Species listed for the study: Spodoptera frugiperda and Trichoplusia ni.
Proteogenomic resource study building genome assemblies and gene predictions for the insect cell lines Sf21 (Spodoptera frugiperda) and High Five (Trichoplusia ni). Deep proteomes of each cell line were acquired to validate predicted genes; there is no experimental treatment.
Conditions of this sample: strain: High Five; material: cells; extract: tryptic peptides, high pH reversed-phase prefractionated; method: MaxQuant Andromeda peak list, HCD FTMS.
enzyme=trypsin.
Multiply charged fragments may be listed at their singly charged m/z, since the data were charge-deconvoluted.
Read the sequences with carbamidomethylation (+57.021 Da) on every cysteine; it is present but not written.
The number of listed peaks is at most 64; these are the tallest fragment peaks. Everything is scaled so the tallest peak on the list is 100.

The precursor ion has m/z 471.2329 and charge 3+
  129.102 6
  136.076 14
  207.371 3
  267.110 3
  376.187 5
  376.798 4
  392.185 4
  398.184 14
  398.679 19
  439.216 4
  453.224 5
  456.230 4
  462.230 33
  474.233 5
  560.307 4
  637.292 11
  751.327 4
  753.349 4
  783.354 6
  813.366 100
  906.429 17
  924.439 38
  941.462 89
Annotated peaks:
129.102 → y_1-H2O
136.076 → imm(Y)
376.187 → y_3
456.230 → b_4-H2O
474.233 → b_4
560.307 → y_5
637.292 → b_5
751.327 → b_6
Sequence: RTESYNTALDNK
Confidence in the match: fairly confident, 90%
Modified residues: none | Formula: C58H94N18O23 | Precursor mass error: +2.1 ppm | Bond coverage: 5 of 11 | From protein: Centromere-associated protein E-like isoform X1 (LOC113505257, A0A7E5WSC0) | Position in protein: 1624-1635 | Species: Trichoplusia ni